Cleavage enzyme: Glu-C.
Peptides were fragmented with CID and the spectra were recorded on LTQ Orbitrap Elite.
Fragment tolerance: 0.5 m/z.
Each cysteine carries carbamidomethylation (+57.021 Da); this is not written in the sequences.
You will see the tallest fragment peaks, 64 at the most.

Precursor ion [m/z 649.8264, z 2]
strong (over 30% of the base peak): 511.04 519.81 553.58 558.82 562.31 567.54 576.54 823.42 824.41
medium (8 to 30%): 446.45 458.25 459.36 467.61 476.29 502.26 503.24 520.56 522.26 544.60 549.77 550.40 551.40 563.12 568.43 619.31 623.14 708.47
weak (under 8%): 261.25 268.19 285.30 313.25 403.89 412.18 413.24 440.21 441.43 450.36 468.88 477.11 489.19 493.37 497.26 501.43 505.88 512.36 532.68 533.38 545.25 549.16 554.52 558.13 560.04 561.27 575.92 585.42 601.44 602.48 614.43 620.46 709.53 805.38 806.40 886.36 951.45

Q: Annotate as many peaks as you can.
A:
| m/z | ion |
|---|---|
| 261.25 | y2 +LE |
| 476.29 | y4 +QS |
| 886.36 | y8 |
| 285.30 | b2 +KR |
| 413.24 | b3 +Q |
| 550.40 | b4 +H |
| 708.47 | b6 +SA |
| 823.42 | b7 +D |
| 951.45 | b8 +Q |
| 519.81 | b9^2 +S |
| 576.54 | b10^2 +L |
| 458.25 | y4-H2O |
| 268.19 | b2-NH3 |
| 533.38 | b4-NH3 |
| 619.31 | b5-H2O |
| 805.38 | b7-H2O |
| 806.40 | b7-NH3 |
| 522.26 | a4 |
| 477.11 | y4 iso1 |
| 551.40 | b4 iso1 |
| 709.53 | b6 iso1 |
| 824.41 | b7 iso1 |

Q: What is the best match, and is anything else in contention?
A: KRQHSADQSLE
ID confidence: very high

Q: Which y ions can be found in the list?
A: y2, y4 and y8.

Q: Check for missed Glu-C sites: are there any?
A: Missed sites: 0.

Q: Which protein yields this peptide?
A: Checkpoint signal transducer rad24 (rad24, P42656), residues 142 to 152.